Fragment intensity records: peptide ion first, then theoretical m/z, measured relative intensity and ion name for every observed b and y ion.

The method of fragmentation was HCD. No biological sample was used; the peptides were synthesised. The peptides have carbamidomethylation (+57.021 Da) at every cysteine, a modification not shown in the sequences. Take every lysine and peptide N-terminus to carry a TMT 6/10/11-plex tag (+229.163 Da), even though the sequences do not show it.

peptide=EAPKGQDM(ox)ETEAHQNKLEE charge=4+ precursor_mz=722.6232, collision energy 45
(148.060, 20) = y1 / (359.213, 470) = b1 / (430.250, 380) = b2 /
(431.248, 60) = y5^2 / (442.784, 360) = b4^2 / (471.295, 90) = b5^2 /
(527.303, 20) = b3 / (535.324, 230) = b6^2 / (563.806, 80) = y7^2 /
(592.837, 1000) = b7^2 / (663.846, 20) = y9^2 / (666.355, 50) = b8^2 /
(730.876, 60) = b9^2 / (747.445, 130) = y4 / (781.400, 30) = b10^2 /
(845.922, 60) = b11^2 / (861.488, 240) = y5 / (881.440, 20) = b12^2 /
(989.547, 130) = y6 / (1126.605, 50) = y7 / (1184.668, 20) = b7 /
(1197.642, 20) = y8

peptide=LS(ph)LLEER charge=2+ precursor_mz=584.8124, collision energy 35
(175.119, 520) = y1 / (304.162, 1000) = y2 / (343.254, 200) = b1 /
(433.204, 100) = y3 / (510.253, 60) = b2 / (546.288, 90) = y4 /
(623.337, 40) = b3 / (659.372, 180) = y5 / (736.421, 70) = b4 /
(826.371, 10) = y6 / (865.463, 100) = b5 / (994.506, 30) = b6

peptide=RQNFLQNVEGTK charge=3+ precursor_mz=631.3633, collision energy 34
(193.639, 10) = b1^2 / (239.165, 10) = y2^2 / (257.669, 20) = b2^2 /
(314.690, 70) = b3^2 / (376.276, 220) = y1 / (386.271, 40) = b1 /
(388.224, 170) = b4^2 / (444.766, 190) = b5^2 / (477.323, 110) = y2 /
(508.796, 570) = b6^2 / (534.345, 660) = y3 / (565.817, 1000) = b7^2 /
(615.351, 270) = b8^2 / (628.373, 30) = b3 / (663.387, 680) = y4 /
(679.873, 230) = b9^2 / (708.383, 40) = b10^2 / (758.907, 20) = b11^2 /
(762.456, 140) = y5 / (775.441, 50) = b4 / (876.499, 110) = y6 /
(888.525, 60) = b5 / (1004.557, 30) = y7 / (1016.584, 50) = b6 /
(1130.627, 50) = b7

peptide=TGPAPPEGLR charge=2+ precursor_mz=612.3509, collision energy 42
(175.119, 560) = y1 / (288.203, 30) = y2 / (331.218, 300) = b1 /
(334.690, 40) = y6^2 / (345.224, 590) = y3 / (388.239, 330) = b2 /
(474.267, 10) = y4 / (485.292, 80) = b3 / (556.329, 1000) = b4 /
(571.320, 80) = y5 / (653.382, 40) = b5 / (668.373, 320) = y6 /
(739.410, 50) = y7 / (836.462, 180) = y8 / (879.477, 90) = b7 /
(893.484, 300) = y9 / (936.499, 90) = b8

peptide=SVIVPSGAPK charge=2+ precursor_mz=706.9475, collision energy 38
(317.202, 280) = b1 / (376.276, 160) = y1 / (393.240, 20) = y6^2 /
(416.271, 570) = b2 / (473.328, 790) = y2 / (529.355, 910) = b3 /
(544.366, 60) = y3 / (601.387, 120) = y4 / (628.423, 660) = b4 /
(688.419, 110) = y5 / (785.472, 1000) = y6 / (812.508, 30) = b6 /
(869.529, 50) = b7 / (884.540, 150) = y7 / (940.567, 70) = b8 /
(997.624, 60) = y8 / (1096.693, 20) = y9